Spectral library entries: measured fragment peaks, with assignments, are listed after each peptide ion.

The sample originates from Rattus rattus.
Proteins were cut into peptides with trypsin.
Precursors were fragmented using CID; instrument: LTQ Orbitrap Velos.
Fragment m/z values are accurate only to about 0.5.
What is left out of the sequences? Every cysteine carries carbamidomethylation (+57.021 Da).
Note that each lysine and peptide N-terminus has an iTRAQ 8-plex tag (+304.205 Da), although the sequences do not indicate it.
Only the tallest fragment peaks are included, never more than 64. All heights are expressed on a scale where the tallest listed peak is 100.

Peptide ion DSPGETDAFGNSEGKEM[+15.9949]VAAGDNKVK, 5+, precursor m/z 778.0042
- 305.29, 11%
- 420.29, 34% "b1"
- 451.33, 15% "y1"
- 482.31, 10%
- 489.28, 11% "b2-H2O"
- 491.69, 18%
- 492.40, 9%
- 500.17, 10%
- 507.27, 36% "b2"
- 539.38, 10%
- 549.50, 27%
- 550.44, 16% "y2"
- 607.82, 7%
- 619.48, 9%
- 627.52, 12%
- 634.51, 11%
- 635.65, 52%
- 641.45, 8% "b10²⁺"
- 661.48, 10% "b4"
- 671.13, 56%
- 672.11, 7%
- 706.52, 100%
- 707.61, 10%
- 708.47, 7%
- 742.04, 16%
- 746.77, 20%
- 790.48, 40% "b5"
- 791.48, 10% "b5 13C"
- 792.93, 11%
- 797.36, 8% "b13-H2O²⁺"
- 802.87, 12%
- 820.25, 13%
- 829.69, 25%
- 831.85, 19%
- 850.22, 7%
- 862.06, 9%
- 865.49, 8%
- 867.57, 12%
- 869.94, 24%
- 882.82, 15%
- 888.66, 42%
- 889.35, 35%
- 891.67, 10%
- 893.92, 17%
- 894.62, 7%
- 896.82, 14%
- 914.32, 8%
- 918.03, 14%
- 931.78, 13%
- 932.62, 9%
- 937.91, 36%
- 938.69, 9%
- 961.33, 15%
- 1000.21, 9%
- 1006.56, 31% "b7"
- 1007.59, 15% "b7 13C"
- 1051.33, 14% "b15²⁺"
- 1052.30, 8%
- 1077.56, 52% "b8"
- 1078.60, 29% "b8 13C"
- 1115.82, 8% "b16²⁺"
- 1122.59, 9%
- 1224.57, 13% "b9"
- 1225.62, 11% "b9 13C"
Posterior probability: 90%